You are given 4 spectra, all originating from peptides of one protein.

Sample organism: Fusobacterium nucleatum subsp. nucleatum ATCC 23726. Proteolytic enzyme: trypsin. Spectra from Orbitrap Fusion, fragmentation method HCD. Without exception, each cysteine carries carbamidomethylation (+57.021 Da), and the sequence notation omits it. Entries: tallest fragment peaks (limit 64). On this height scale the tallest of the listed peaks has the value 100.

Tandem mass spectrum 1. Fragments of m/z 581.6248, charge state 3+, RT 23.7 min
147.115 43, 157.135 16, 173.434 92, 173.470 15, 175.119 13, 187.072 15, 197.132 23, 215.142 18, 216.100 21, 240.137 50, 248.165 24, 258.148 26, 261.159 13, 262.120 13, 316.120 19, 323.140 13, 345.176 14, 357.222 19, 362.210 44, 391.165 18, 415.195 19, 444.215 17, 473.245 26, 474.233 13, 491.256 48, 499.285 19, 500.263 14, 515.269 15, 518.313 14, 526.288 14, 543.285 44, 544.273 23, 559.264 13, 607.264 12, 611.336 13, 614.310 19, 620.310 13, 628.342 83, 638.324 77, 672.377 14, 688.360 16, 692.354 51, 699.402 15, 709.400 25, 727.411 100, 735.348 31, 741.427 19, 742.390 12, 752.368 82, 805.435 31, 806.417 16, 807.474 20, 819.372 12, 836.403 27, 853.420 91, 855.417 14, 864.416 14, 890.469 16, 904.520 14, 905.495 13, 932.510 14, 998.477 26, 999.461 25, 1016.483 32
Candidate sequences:
#1 LAKGEEVYTNFENTK (confident, 99%)
Identified fragments:
147.115 43 [y1], 157.135 16 [a2], 173.434 92 [unassigned], 173.470 15 [unassigned], 175.119 13 [unassigned], 187.072 15 [unassigned], 197.132 23 [unassigned], 215.142 18 [unassigned], 216.100 21 [TN internal], 240.137 50 [unassigned], 248.165 24 [y2], 258.148 26 [unassigned], 261.159 13 [unassigned], 262.120 13 [unassigned], 316.120 19 [GEE internal], 323.140 13 [unassigned], 345.176 14 [unassigned], 357.222 19 [unassigned], 362.210 44 [y3], 391.165 18 [NFE internal], 415.195 19 [unassigned], 444.215 17 [KGEE internal], 473.245 26 [y4-H2O], 474.233 13 [y4-NH3], 491.256 48 [y4], 499.285 19 [unassigned], 500.263 14 [unassigned], 515.269 15 [unassigned], 518.313 14 [unassigned], 526.288 14 [unassigned], 543.285 44 [unassigned], 544.273 23 [unassigned], 559.264 13 [unassigned], 607.264 12 [unassigned], 611.336 13 [unassigned], 614.310 19 [unassigned], 620.310 13 [y5-H2O], 628.342 83 [b6], 638.324 77 [y5], 672.377 14 [unassigned], 688.360 16 [unassigned], 692.354 51 [unassigned], 699.402 15 [unassigned], 709.400 25 [b7-H2O], 727.411 100 [b7], 735.348 31 [y6-NH3], 741.427 19 [unassigned], 742.390 12 [unassigned], 752.368 82 [y6], 805.435 31 [unassigned], 806.417 16 [unassigned], 807.474 20 [unassigned], 819.372 12 [unassigned], 836.403 27 [y7-NH3], 853.420 91 [y7], 855.417 14 [unassigned], 864.416 14 [unassigned], 890.469 16 [b8], 904.520 14 [unassigned], 905.495 13 [unassigned], 932.510 14 [unassigned], 998.477 26 [y8-H2O], 999.461 25 [y8-NH3], 1016.483 32 [y8]

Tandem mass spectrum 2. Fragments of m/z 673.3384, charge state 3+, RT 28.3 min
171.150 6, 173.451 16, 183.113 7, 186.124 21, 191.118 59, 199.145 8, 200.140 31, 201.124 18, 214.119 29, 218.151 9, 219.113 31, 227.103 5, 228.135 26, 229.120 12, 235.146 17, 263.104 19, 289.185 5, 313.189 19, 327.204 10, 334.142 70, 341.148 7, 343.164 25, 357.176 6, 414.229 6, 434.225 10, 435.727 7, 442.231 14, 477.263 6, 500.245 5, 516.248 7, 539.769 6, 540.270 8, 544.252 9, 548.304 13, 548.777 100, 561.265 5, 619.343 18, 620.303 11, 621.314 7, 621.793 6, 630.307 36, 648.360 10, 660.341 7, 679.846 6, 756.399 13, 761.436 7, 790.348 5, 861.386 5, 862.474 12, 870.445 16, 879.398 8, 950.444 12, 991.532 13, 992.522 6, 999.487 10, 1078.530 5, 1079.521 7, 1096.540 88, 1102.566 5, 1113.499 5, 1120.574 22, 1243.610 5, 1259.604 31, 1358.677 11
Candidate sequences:
#1 AFDLNVVYPENHAASTAAK (confident, 99%)
Identified fragments:
171.150 6 [VV-CO internal], 173.451 16 [unassigned], 183.113 7 [unassigned], 186.124 21 [NV-CO internal], 191.118 59 [a2], 199.145 8 [VV internal], 200.140 31 [y2-H2O], 201.124 18 [y2-NH3], 214.119 29 [NV internal], 218.151 9 [y2], 219.113 31 [b2], 227.103 5 [PE internal], 228.135 26 [LN internal], 229.120 12 [DL internal], 235.146 17 [unassigned], 263.104 19 [FD internal], 289.185 5 [y3], 313.189 19 [NVV internal], 327.204 10 [LNV internal], 334.142 70 [b3], 341.148 7 [PEN internal], 343.164 25 [DLN internal], 357.176 6 [unassigned], 414.229 6 [unassigned], 434.225 10 [unassigned], 435.727 7 [y9++], 442.231 14 [DLNV internal], 477.263 6 [y5], 500.245 5 [y10++], 516.248 7 [unassigned], 539.769 6 [y11-H2O++], 540.270 8 [y11-NH3++], 544.252 9 [unassigned], 548.304 13 [y6], 548.777 100 [y11++], 561.265 5 [b5], 619.343 18 [y7], 620.303 11 [unassigned], 621.314 7 [unassigned], 621.793 6 [y12-NH3++], 630.307 36 [y12++], 648.360 10 [unassigned], 660.341 7 [b6], 679.846 6 [y13++], 756.399 13 [y8], 761.436 7 [unassigned], 790.348 5 [unassigned], 861.386 5 [unassigned], 862.474 12 [unassigned], 870.445 16 [y9], 879.398 8 [unassigned], 950.444 12 [unassigned], 991.532 13 [unassigned], 992.522 6 [unassigned], 999.487 10 [y10], 1078.530 5 [y11-H2O], 1079.521 7 [y11-NH3], 1096.540 88 [y11], 1102.566 5 [unassigned], 1113.499 5 [unassigned], 1120.574 22 [unassigned], 1243.610 5 [unassigned], 1259.604 31 [y12], 1358.677 11 [y13]

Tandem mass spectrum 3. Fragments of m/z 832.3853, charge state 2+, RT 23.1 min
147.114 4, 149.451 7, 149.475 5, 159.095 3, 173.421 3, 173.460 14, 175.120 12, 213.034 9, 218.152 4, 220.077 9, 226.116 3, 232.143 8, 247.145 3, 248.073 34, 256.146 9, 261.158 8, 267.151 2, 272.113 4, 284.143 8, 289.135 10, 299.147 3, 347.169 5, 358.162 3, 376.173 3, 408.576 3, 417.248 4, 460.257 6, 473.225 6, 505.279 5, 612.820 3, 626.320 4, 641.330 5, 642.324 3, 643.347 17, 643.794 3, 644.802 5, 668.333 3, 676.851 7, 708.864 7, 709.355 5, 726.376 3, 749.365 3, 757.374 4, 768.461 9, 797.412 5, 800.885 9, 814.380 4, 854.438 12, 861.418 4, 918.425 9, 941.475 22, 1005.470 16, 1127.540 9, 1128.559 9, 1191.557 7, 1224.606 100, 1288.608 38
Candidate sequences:
#1 SCKPWSGAM(+15.99)PEIER (confident, 99%)
Identified fragments:
147.114 4 [unassigned], 149.451 7 [unassigned], 149.475 5 [unassigned], 159.095 3 [Imm-W], 173.421 3 [unassigned], 173.460 14 [unassigned], 175.120 12 [y1], 213.034 9 [unassigned], 218.152 4 [unassigned], 220.077 9 [a2], 226.116 3 [unassigned], 232.143 8 [unassigned], 247.145 3 [unassigned], 248.073 34 [b2], 256.146 9 [unassigned], 261.158 8 [unassigned], 267.151 2 [unassigned], 272.113 4 [unassigned], 284.143 8 [unassigned], 289.135 10 [unassigned], 299.147 3 [unassigned], 347.169 5 [unassigned], 358.162 3 [b3-H2O], 376.173 3 [b3], 408.576 3 [unassigned], 417.248 4 [y3], 460.257 6 [unassigned], 473.225 6 [b4], 505.279 5 [unassigned], 612.820 3 [unassigned], 626.320 4 [y5-NH3], 641.330 5 [unassigned], 642.324 3 [unassigned], 643.347 17 [y5], 643.794 3 [unassigned], 644.802 5 [y11++], 668.333 3 [unassigned], 676.851 7 [unassigned], 708.864 7 [y12++], 709.355 5 [unassigned], 726.376 3 [unassigned], 749.365 3 [unassigned], 757.374 4 [unassigned], 768.461 9 [unassigned], 797.412 5 [unassigned], 800.885 9 [unassigned], 814.380 4 [unassigned], 854.438 12 [y8-CH4SO], 861.418 4 [y7], 918.425 9 [unassigned], 941.475 22 [y9-CH4SO], 1005.470 16 [y9], 1127.540 9 [unassigned], 1128.559 9 [unassigned], 1191.557 7 [y10], 1224.606 100 [y11-CH4SO], 1288.608 38 [y11]

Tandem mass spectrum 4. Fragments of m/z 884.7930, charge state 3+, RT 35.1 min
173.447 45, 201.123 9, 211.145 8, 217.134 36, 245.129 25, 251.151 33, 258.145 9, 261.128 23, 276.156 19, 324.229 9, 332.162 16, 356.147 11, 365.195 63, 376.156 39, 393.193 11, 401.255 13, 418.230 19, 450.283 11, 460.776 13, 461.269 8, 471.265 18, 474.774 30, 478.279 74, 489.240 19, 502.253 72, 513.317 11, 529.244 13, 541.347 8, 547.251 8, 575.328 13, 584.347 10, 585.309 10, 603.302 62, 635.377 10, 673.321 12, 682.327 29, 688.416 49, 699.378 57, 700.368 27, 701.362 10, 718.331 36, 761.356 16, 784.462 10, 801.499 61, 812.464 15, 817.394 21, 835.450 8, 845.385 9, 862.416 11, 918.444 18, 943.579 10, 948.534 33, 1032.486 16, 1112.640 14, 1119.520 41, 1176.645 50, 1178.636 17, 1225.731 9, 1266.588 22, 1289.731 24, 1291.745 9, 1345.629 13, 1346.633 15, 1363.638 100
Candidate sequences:
#1 IHNIPLIM(+15.99)IDIPFSNTVDTPEEK (confident, 99%)
Identified fragments:
173.447 45 [unassigned], 201.123 9 [TV internal], 211.145 8 [IP internal], 217.134 36 [PF-CO internal], 245.129 25 [PF internal], 251.151 33 [b2], 258.145 9 [y2-H2O], 261.128 23 [IM(+15.99) internal], 276.156 19 [y2], 324.229 9 [IPL internal], 332.162 16 [PFS internal], 356.147 11 [PEE internal], 365.195 63 [b3], 376.156 39 [M(+15.99)ID internal], 393.193 11 [unassigned], 401.255 13 [b7++], 418.230 19 [unassigned], 450.283 11 [a4], 460.776 13 [unassigned], 461.269 8 [unassigned], 471.265 18 [PLIM(+15.99) internal], 474.774 30 [b8++], 478.279 74 [b4], 489.240 19 [IM(+15.99)ID internal], 502.253 72 [y4], 513.317 11 [unassigned], 529.244 13 [unassigned], 541.347 8 [unassigned], 547.251 8 [PFSNT internal], 575.328 13 [b5], 584.347 10 [PLIM(+15.99)I internal], 585.309 10 [unassigned], 603.302 62 [y5], 635.377 10 [unassigned], 673.321 12 [y12-H2O++], 682.327 29 [y12++], 688.416 49 [b6], 699.378 57 [PLIM(+15.99)ID internal], 700.368 27 [unassigned], 701.362 10 [unassigned], 718.331 36 [y6], 761.356 16 [unassigned], 784.462 10 [unassigned], 801.499 61 [b7], 812.464 15 [unassigned], 817.394 21 [y7], 835.450 8 [unassigned], 845.385 9 [unassigned], 862.416 11 [unassigned], 918.444 18 [y8], 943.579 10 [unassigned], 948.534 33 [b8], 1032.486 16 [y9], 1112.640 14 [unassigned], 1119.520 41 [y10], 1176.645 50 [b10], 1178.636 17 [unassigned], 1225.731 9 [b11-CH4SO], 1266.588 22 [y11], 1289.731 24 [b11], 1291.745 9 [unassigned], 1345.629 13 [y12-H2O], 1346.633 15 [y12-H2O M+1], 1363.638 100 [y12]

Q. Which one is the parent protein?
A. R-phenyllactate dehydratase, medium subunit (fldB, D5RC20).

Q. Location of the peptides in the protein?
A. AFDLNVVYPENHAASTAAK (61-79), IHNIPLIMIDIPFSNTVDTPEEK (145-167), SCKPWSGAMPEIER (357-370), LAKGEEVYTNFENTK (417-431).

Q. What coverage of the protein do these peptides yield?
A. Residue count: 71 covered of 442 total (16%).